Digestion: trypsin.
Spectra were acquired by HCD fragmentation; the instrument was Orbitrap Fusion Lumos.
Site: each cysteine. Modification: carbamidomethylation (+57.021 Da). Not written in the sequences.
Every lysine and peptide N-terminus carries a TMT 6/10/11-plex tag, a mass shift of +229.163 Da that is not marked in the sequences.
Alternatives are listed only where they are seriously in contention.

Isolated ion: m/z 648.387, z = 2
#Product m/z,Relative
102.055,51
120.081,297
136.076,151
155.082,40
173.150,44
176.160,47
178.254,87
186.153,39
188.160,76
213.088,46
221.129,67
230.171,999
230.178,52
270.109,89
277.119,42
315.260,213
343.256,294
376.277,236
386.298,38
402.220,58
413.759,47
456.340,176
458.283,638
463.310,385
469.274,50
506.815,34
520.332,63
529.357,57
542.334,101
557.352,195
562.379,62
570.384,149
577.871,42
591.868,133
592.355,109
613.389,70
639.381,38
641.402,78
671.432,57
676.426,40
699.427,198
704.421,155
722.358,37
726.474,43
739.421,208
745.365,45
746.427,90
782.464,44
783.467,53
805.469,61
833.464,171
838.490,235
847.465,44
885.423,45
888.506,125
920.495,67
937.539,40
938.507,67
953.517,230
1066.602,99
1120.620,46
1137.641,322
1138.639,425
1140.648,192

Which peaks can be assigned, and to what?
y1 +K (376.28); y2 +S (463.31); y3 +E (592.36); y4 +F (739.42); y5 +V (838.49); y6 +D (953.52); b1 +I (343.26); b2 +D (458.28); b3 +V (557.35); b4 +F (704.42); b5 +E (833.46); b6 +S (920.50); a1 (315.26); a3 (529.36); a4 (676.43); a5 (805.47); prec-H2O++ (639.38); internal FE (277.12); immonium E (102.06); immonium F (120.08); cleaved tag (230.17)

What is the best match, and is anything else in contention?
* IDVFESK, 0.99

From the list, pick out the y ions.
y1, y2, y3, y4, y5 and y6.

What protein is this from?
Polyamine aminopropyltransferase (speE, B8FZG7), residues 33 to 39.